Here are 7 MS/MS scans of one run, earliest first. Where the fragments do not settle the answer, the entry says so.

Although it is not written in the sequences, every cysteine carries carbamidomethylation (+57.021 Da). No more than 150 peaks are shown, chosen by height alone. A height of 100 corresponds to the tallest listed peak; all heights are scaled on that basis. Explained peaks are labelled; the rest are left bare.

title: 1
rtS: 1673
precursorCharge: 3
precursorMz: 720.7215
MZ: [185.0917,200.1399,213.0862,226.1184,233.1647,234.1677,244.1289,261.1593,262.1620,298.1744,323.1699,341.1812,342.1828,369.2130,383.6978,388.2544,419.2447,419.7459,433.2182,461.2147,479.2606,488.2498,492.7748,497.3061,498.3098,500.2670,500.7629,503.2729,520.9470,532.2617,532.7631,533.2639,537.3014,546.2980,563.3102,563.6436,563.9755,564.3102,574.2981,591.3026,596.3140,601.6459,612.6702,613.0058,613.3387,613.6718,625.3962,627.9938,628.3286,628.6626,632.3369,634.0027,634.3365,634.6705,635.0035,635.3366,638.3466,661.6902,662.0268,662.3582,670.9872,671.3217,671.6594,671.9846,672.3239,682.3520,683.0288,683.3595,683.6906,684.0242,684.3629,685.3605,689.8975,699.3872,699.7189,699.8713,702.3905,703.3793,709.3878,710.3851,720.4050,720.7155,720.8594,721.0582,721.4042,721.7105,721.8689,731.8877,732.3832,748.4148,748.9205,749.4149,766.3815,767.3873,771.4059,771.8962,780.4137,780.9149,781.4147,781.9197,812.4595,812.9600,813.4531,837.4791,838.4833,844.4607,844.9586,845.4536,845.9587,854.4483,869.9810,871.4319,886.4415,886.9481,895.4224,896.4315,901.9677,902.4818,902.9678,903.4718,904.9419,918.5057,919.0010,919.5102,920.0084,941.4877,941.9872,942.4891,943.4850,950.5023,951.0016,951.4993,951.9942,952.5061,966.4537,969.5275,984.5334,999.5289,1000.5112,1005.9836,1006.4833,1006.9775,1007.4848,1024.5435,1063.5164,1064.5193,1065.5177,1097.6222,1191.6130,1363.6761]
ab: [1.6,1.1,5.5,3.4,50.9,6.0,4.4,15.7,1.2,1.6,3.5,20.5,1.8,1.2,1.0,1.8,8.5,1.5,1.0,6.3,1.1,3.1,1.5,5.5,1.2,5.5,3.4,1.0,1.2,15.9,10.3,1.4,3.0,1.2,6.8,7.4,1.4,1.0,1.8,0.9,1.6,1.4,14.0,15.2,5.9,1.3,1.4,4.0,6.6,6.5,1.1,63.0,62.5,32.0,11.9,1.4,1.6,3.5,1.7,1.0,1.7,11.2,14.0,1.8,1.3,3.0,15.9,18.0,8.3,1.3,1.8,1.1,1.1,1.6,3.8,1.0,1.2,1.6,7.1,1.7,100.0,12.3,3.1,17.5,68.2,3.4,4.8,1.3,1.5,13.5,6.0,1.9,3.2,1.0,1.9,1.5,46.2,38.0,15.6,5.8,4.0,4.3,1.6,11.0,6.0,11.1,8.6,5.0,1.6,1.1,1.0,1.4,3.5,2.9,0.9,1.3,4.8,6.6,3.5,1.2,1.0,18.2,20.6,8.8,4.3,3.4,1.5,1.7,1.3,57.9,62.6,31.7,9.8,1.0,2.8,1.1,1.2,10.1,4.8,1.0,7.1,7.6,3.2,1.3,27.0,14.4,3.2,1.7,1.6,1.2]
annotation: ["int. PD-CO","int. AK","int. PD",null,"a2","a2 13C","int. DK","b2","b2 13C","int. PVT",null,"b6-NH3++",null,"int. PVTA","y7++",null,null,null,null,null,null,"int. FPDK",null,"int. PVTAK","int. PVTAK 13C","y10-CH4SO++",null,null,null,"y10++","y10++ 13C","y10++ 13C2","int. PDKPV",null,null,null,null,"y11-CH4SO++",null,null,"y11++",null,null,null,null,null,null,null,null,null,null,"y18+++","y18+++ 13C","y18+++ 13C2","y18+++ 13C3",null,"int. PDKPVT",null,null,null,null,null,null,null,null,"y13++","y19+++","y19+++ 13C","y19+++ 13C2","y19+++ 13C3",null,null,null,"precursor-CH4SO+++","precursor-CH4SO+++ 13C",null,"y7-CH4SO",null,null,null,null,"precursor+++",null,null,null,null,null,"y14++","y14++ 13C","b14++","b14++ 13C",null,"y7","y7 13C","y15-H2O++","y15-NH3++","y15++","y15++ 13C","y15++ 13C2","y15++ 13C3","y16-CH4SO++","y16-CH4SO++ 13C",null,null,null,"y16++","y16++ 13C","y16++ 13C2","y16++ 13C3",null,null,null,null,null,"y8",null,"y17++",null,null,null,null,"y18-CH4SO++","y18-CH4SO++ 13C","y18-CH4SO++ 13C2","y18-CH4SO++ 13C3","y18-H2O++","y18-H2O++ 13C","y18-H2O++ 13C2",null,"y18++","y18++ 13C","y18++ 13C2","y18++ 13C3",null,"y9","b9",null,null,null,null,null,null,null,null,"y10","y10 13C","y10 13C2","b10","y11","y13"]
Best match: IFPDKPVTAKPAETR(+14.02)M(+15.99)GSGK - favoured, 75%; else IFPDKPVTAKPAETRM(+15.99)GSGK(+14.02) - outside chance, 5%; else another sequence or form - outside chance, 20%

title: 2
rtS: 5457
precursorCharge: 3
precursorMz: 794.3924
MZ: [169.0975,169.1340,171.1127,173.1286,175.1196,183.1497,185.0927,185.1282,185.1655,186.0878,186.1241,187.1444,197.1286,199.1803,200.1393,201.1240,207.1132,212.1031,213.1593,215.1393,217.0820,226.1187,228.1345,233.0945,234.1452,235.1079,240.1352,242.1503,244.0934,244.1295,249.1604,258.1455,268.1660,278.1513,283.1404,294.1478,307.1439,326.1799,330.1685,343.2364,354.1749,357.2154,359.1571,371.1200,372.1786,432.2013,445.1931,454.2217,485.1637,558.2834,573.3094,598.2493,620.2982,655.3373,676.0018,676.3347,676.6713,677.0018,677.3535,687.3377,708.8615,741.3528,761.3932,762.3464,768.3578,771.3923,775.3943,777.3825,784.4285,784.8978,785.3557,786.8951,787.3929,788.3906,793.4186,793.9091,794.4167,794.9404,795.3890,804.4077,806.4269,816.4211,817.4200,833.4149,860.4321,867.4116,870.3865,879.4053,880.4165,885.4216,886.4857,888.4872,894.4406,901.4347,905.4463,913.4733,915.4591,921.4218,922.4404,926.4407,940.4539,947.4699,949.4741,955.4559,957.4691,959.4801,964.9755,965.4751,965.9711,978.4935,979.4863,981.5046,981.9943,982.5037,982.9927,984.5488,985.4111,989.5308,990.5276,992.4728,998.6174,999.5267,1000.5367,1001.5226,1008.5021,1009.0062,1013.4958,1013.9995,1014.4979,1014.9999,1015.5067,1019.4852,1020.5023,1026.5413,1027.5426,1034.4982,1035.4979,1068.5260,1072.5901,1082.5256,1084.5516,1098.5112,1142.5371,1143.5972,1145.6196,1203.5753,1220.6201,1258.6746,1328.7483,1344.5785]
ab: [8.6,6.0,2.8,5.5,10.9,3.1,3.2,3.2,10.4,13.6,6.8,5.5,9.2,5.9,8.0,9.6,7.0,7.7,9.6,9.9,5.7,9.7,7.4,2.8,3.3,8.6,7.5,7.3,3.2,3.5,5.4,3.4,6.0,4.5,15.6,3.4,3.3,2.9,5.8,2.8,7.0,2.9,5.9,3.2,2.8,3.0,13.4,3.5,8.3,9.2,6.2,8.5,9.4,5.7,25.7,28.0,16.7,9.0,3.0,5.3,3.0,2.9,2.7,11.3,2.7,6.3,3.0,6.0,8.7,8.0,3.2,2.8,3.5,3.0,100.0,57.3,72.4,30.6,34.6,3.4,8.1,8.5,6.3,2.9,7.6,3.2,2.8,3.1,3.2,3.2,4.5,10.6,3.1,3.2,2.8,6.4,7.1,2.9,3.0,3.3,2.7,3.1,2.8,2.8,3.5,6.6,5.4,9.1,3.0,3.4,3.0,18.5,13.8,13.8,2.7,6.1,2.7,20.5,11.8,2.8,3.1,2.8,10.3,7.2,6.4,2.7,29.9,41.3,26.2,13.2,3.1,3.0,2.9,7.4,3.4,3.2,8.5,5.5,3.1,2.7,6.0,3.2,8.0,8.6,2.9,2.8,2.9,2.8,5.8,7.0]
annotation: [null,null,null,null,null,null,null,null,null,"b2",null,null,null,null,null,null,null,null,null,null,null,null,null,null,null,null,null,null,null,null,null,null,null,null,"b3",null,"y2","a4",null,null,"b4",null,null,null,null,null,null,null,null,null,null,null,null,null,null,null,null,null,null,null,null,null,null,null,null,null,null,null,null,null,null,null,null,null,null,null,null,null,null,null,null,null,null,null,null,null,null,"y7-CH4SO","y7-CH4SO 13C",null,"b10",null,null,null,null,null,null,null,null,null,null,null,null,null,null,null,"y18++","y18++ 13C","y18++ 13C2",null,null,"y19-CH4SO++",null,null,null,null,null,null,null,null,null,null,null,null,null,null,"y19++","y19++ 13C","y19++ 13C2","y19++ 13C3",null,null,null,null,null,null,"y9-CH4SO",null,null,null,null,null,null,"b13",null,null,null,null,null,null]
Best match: ANPAPPLGPALGSHGVNIM(+15.99)DFCK at M+2 - uncertain, 45%; else another sequence or form - uncertain, 55%

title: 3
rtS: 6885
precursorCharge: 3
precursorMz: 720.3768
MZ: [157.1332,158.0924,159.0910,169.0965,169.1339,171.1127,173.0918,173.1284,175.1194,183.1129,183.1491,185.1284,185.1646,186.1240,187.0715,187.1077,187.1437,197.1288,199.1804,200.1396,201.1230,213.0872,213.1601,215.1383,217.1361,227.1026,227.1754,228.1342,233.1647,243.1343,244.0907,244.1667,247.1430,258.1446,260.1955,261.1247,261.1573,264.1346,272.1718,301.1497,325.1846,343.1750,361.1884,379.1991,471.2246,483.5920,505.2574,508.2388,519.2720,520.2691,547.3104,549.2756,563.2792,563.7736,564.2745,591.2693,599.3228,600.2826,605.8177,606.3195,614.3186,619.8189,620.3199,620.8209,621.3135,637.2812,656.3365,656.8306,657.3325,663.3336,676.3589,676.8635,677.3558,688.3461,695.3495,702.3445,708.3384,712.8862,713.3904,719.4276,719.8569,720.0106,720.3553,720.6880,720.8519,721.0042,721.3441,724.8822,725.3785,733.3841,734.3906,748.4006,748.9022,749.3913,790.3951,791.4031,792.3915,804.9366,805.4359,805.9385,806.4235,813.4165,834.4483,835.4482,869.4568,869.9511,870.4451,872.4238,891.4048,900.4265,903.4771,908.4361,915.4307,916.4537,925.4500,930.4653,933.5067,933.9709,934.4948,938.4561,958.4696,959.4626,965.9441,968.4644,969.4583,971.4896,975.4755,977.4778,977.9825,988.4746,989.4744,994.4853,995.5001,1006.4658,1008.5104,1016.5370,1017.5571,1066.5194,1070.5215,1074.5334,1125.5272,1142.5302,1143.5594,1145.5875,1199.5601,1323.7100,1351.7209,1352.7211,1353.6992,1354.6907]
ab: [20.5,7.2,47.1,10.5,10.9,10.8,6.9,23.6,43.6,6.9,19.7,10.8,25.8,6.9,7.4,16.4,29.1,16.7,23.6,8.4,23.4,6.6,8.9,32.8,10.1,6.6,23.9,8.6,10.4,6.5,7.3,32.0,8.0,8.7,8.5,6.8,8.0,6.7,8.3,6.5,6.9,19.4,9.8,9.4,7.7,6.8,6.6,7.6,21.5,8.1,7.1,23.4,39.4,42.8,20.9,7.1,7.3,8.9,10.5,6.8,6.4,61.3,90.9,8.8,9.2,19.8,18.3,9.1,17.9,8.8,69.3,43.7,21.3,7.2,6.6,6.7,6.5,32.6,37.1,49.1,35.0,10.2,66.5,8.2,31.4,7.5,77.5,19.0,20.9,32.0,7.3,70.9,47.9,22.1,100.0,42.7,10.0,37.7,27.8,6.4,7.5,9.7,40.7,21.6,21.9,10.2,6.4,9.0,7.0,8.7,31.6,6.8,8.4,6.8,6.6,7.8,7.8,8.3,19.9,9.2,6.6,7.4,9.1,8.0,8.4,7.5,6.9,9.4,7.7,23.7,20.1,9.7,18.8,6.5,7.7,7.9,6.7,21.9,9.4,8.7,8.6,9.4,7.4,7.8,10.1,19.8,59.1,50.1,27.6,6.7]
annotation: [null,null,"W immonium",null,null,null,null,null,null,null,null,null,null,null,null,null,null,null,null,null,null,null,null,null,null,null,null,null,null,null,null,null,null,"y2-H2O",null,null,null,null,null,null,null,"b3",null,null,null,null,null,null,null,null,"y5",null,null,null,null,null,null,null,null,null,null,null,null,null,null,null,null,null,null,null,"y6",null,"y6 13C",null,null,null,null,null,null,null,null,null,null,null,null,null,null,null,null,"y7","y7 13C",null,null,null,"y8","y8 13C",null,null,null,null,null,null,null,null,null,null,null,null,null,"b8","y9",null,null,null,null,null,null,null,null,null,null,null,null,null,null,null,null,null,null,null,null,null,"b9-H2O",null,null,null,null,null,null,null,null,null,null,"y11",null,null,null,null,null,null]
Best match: GVWLDTPMIEILGGEGTIEK at M+1 - probable, 90%

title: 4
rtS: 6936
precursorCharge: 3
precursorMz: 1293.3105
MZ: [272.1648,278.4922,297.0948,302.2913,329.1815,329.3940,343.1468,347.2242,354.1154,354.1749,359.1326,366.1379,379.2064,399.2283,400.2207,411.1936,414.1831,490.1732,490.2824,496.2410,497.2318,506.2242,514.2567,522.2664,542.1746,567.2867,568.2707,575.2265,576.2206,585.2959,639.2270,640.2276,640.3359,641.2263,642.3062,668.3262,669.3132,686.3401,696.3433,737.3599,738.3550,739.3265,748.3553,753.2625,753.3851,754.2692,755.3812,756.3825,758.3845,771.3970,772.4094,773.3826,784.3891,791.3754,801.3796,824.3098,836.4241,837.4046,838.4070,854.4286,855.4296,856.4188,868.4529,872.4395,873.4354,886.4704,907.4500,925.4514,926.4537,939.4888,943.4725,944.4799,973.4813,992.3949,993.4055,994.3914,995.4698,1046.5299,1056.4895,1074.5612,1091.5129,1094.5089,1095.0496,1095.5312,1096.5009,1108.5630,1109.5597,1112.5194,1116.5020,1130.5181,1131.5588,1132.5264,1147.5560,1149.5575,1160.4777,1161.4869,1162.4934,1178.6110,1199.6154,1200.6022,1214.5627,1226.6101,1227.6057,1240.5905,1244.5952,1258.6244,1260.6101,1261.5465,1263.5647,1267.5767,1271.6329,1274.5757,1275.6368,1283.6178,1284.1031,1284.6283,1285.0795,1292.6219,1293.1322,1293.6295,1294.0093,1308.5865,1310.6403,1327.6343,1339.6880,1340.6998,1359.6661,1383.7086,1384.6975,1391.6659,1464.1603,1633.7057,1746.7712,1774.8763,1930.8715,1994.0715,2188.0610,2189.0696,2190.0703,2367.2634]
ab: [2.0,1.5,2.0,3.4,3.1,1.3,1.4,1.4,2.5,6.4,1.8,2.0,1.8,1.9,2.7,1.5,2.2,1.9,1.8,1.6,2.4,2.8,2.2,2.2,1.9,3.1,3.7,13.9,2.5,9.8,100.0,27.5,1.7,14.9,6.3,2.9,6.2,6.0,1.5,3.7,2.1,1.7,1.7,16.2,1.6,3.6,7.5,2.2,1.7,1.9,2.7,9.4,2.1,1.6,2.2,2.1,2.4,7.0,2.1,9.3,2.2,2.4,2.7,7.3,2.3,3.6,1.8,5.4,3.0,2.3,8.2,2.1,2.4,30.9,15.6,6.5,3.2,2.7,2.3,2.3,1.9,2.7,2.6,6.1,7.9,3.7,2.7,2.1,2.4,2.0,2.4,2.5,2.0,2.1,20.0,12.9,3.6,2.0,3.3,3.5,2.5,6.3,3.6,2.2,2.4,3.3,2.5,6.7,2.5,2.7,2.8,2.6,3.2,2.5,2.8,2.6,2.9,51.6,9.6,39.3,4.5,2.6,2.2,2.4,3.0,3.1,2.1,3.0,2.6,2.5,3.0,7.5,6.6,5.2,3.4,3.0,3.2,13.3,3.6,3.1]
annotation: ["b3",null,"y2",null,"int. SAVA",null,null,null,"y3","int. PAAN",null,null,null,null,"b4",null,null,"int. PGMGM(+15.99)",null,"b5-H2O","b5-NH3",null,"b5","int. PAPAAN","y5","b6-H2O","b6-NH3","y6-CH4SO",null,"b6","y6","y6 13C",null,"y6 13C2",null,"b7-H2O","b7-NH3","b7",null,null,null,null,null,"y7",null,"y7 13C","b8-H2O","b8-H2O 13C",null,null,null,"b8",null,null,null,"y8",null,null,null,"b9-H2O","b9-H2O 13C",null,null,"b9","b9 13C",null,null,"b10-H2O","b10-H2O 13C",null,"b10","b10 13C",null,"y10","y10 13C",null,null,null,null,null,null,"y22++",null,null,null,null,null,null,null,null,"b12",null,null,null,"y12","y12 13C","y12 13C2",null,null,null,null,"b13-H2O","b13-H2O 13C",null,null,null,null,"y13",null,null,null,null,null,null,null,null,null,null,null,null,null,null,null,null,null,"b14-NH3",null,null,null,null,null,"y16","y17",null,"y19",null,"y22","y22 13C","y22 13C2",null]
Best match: SALQNATSVASTLLTTESAVAIIKEDTPAPAANPGMGM(+15.99)M at M+2 - uncertain, 50%; else SALQNATSVASTLLTTESAVAIIKEDTPAPAANPGMGMM(+15.99) at M+2 - uncertain, 45%

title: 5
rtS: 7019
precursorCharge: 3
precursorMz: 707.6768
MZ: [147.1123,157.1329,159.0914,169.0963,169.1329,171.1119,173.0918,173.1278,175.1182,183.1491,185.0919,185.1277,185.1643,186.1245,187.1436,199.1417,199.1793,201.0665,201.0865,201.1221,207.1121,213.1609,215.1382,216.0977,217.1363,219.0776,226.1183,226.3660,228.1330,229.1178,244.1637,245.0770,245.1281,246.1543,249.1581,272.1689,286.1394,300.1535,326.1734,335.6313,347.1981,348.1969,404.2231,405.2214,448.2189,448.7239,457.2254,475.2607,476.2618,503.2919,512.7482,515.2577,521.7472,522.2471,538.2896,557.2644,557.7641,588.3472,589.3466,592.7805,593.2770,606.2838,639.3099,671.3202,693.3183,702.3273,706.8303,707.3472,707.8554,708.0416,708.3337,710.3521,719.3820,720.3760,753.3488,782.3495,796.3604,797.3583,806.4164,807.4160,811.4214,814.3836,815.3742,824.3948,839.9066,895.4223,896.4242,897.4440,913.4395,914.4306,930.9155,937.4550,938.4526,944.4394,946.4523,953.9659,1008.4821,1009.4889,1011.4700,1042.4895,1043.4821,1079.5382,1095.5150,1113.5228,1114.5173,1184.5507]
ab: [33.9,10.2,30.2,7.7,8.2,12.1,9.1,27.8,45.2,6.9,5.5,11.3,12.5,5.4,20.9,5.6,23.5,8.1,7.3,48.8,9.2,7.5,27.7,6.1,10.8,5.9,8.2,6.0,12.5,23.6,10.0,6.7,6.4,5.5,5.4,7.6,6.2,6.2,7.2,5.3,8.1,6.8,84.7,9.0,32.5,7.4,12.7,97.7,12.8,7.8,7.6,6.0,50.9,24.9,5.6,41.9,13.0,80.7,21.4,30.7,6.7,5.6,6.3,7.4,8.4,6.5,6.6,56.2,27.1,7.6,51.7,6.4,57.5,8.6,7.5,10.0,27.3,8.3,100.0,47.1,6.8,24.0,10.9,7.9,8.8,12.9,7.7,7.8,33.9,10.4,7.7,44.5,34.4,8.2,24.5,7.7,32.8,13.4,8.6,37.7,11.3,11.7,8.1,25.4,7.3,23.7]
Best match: unknown

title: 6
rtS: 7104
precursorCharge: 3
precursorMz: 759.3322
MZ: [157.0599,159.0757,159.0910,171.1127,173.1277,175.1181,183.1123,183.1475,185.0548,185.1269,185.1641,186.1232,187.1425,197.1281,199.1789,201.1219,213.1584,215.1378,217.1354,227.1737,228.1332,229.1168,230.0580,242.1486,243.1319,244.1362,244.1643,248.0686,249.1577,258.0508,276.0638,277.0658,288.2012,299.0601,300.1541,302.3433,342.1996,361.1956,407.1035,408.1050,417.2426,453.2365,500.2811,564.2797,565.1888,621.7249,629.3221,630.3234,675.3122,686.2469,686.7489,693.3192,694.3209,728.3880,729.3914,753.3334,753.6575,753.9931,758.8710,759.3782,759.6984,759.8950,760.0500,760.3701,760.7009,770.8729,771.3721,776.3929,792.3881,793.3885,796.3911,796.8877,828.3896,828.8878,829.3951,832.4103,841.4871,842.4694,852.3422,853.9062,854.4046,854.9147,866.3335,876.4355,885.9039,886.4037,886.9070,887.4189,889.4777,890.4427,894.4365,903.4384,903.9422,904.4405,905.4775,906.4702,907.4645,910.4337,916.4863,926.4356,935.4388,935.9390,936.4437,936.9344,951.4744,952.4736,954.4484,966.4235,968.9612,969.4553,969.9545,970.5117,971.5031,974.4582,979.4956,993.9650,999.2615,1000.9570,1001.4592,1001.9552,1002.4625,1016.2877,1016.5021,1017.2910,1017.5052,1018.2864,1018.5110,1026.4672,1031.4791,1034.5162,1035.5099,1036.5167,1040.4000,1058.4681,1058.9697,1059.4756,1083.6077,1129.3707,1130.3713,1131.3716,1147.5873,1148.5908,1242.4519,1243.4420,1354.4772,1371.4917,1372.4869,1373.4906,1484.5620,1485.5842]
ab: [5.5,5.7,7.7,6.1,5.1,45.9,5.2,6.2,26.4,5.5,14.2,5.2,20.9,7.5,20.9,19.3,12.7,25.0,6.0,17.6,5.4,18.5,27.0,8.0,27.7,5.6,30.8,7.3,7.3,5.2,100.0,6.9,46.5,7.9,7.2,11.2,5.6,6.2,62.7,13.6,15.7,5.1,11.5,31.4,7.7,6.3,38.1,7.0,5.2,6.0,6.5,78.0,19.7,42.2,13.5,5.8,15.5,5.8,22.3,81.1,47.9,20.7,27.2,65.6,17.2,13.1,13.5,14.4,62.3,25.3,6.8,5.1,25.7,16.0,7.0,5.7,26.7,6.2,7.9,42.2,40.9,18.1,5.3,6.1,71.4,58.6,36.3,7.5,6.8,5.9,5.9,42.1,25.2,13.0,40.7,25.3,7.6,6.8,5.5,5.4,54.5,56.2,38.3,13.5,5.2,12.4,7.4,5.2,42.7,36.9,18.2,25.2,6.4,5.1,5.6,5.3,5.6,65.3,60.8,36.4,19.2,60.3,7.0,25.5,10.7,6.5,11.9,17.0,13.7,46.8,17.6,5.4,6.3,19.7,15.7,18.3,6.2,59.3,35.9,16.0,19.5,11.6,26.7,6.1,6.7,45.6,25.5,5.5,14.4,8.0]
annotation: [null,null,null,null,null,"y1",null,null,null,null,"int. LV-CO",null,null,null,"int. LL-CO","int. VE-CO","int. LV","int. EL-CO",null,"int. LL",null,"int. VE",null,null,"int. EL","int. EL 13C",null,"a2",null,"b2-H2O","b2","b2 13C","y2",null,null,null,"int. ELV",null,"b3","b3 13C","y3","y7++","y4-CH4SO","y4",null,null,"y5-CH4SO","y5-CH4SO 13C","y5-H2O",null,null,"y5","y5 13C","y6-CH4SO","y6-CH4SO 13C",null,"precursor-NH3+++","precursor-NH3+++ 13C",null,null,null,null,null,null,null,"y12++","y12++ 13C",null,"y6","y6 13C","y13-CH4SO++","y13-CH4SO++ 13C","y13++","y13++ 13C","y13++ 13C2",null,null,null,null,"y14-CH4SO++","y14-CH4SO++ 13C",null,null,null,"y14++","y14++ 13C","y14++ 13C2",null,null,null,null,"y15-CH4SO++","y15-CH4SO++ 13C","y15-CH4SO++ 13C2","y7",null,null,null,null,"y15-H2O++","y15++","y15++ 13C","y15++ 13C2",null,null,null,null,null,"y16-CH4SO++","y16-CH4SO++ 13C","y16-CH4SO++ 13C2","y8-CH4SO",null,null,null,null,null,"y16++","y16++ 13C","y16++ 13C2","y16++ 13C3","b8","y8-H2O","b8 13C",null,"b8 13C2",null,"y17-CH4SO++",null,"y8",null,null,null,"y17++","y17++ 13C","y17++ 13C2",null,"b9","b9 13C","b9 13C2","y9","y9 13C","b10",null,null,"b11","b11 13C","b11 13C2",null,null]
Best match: CDMVDDEELLELVEM(+15.99)EIR + a sodium ion in place of a proton (+21.982 Da) (site open) - probable, 90%

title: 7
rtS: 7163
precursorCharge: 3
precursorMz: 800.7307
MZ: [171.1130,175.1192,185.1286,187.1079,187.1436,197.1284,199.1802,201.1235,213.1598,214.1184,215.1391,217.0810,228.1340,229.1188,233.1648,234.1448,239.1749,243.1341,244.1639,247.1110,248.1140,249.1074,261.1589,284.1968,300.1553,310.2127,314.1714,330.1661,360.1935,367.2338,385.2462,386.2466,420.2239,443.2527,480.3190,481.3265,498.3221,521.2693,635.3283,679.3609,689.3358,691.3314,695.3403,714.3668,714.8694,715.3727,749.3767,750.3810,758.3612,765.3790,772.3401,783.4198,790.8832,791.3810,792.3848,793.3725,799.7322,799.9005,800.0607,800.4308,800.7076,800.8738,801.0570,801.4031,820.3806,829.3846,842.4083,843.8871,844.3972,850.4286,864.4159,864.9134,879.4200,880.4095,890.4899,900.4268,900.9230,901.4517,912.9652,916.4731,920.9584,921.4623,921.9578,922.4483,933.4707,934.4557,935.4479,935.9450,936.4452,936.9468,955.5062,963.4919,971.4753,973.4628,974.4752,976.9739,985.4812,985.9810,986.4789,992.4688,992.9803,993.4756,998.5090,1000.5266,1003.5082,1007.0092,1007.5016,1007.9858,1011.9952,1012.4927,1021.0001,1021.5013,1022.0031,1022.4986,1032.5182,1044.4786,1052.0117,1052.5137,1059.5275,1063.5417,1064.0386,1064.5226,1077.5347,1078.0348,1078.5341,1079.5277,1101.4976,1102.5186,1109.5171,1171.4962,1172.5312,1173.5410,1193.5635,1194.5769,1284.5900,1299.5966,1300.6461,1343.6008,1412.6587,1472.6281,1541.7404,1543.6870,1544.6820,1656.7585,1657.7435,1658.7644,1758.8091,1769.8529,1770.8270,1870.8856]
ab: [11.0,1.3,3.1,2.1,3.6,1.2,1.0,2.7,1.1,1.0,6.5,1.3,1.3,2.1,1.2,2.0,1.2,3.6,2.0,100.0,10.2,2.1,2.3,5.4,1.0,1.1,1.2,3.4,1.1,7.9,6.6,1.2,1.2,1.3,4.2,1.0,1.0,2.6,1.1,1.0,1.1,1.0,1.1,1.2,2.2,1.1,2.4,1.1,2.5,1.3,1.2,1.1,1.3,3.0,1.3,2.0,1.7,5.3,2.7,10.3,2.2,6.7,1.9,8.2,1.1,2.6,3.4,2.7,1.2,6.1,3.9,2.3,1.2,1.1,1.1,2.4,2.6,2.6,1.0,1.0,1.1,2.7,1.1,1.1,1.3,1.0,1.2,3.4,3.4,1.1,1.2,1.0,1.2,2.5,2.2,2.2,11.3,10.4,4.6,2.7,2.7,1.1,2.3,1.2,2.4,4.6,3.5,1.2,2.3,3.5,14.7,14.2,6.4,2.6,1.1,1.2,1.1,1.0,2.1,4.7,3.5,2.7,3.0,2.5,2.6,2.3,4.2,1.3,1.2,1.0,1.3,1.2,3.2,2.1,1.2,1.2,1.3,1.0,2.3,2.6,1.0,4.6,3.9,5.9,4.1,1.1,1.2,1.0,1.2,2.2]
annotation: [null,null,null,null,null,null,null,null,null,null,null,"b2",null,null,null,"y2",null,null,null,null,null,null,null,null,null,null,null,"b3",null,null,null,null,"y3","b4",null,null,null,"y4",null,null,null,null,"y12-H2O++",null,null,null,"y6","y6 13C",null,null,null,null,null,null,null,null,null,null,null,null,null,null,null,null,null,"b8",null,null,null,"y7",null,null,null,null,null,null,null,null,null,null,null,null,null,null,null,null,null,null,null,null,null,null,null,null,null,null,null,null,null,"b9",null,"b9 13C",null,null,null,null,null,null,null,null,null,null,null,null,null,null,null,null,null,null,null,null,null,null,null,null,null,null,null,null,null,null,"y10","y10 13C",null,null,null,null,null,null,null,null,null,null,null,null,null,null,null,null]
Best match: TDILEEAGYTIDDLTDITWSK at M+1 - favoured, 75%; else TDILEEAGYTLDDLTDITWSK at M+1 - outside chance, 15%

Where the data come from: Proteolysis: trypsin.